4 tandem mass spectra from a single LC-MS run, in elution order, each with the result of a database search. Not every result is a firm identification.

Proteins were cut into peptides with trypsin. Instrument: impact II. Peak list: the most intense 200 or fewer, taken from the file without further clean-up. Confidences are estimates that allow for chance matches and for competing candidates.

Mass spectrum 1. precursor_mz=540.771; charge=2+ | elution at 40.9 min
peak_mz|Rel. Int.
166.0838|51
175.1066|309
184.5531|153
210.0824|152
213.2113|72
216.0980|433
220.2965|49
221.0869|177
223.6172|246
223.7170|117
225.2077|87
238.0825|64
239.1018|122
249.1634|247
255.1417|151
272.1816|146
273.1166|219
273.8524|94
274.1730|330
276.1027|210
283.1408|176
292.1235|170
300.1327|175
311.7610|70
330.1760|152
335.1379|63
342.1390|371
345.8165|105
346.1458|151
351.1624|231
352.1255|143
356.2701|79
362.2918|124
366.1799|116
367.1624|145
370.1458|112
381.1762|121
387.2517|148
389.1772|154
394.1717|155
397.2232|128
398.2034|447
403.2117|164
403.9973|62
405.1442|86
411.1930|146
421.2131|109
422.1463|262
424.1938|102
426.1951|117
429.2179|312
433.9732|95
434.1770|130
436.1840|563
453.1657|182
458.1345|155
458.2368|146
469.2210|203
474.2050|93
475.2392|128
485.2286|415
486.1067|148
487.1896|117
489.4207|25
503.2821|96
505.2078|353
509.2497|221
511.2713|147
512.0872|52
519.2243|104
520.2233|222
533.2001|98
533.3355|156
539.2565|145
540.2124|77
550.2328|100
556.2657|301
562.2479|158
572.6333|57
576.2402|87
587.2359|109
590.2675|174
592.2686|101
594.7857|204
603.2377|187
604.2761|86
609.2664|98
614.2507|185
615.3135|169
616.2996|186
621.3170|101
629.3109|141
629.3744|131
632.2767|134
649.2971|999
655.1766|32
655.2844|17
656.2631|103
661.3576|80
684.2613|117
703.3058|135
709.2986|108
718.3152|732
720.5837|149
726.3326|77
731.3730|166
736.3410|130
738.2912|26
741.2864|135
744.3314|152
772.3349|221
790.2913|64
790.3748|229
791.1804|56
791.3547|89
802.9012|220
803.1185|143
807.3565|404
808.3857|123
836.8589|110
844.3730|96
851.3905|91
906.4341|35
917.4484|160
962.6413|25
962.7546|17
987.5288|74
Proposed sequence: YSQGNVSAVGV, very strong
Modified residues: none | Chemical formula: C46H73N13O17
Ion assignments: 649.2971 (b6); 718.3152 (b7-H2O); 436.1840 (b4); 807.3565 (b8); 274.1730 (y3); 175.1066 (y2); 351.1624 (a3); 273.1166 (int(SQG)); 632.2767 (b6-NH3); 550.2328 (b5); 533.2001 (b5-NH3); 906.4341 (b9)

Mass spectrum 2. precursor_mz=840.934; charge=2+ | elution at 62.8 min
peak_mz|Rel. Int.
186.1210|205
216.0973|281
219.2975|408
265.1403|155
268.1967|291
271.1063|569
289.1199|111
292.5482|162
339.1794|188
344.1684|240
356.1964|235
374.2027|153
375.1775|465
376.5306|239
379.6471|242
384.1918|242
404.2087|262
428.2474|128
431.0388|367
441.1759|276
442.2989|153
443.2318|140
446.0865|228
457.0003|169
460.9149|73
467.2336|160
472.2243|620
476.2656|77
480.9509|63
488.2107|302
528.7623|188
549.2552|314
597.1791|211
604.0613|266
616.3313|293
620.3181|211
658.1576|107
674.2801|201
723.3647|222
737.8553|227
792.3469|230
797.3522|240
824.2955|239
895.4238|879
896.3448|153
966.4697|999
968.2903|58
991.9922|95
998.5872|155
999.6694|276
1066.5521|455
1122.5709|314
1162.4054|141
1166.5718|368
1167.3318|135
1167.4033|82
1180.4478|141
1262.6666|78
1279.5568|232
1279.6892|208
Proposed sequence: SGSGLLTVAGDGSYQLR, moderate
Ion assignments: 966.4697 (y9); 895.4238 (y8); 271.1063 (b4-H2O); 1166.5718 (y11); 616.3313 (b7); 384.1918 (b5-H2O); 723.3647 (y6); 1279.6892 (y12); 289.1199 (b4)

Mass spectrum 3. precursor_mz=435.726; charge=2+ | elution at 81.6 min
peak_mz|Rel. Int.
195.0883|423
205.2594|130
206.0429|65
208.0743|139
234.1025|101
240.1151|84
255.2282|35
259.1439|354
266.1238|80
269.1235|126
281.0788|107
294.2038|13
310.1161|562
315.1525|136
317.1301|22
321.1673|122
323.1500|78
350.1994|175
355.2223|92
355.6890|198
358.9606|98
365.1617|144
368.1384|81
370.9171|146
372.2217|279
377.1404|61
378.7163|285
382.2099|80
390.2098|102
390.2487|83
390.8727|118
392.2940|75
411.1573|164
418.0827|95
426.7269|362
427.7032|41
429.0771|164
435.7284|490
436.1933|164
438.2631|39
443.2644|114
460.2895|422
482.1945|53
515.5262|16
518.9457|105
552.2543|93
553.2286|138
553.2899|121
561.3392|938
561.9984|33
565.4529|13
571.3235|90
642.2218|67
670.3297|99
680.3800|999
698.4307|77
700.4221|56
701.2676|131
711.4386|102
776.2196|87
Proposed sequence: none found

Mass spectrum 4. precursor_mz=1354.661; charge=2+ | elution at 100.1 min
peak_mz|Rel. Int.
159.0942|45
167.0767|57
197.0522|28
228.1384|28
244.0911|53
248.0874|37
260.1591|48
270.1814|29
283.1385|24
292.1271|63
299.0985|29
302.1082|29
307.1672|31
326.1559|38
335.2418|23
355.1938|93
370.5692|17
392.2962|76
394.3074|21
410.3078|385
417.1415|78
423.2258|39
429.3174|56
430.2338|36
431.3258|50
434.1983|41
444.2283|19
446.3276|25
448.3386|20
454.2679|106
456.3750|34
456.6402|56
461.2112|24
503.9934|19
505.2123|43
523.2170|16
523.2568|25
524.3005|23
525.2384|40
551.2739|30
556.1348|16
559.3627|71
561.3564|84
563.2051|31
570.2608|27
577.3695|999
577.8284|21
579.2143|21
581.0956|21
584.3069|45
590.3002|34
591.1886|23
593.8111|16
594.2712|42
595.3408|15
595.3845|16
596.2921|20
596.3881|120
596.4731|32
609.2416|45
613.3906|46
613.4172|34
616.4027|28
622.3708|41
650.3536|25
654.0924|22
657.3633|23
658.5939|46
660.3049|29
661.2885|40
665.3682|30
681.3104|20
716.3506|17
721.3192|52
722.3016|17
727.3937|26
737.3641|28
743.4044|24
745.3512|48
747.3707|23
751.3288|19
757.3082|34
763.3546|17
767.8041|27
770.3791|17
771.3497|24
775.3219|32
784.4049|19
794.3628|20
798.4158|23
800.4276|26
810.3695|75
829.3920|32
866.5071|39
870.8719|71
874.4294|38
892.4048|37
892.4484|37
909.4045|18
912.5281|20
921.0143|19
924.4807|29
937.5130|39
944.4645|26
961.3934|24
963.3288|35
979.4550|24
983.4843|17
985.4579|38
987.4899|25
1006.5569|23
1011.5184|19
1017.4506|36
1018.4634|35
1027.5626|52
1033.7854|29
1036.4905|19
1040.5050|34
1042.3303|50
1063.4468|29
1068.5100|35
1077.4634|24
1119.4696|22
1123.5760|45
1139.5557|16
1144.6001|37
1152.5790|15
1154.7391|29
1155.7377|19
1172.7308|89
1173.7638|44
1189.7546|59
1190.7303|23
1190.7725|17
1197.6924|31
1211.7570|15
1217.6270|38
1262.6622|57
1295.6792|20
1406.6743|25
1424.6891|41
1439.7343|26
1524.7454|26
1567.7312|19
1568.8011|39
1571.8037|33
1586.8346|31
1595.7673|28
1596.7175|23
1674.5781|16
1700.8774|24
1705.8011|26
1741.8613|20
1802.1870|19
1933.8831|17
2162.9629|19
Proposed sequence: VDWPSAVVEGGSSGSGLLTVAGDGSYQL, weak
Ion assignments: 810.3695 (y8); 721.3192 (y7-H2O); 260.1591 (y2); 159.0942 (immonium W); 1123.5760 (y11); 423.2258 (y3); 892.4048 (y9-NH3); 1040.5050 (b10); 737.3641 (b7-H2O); 1524.7454 (y16); 1567.7312 (b17-H2O); 722.3016 (y7-NH3); 983.4843 (b9)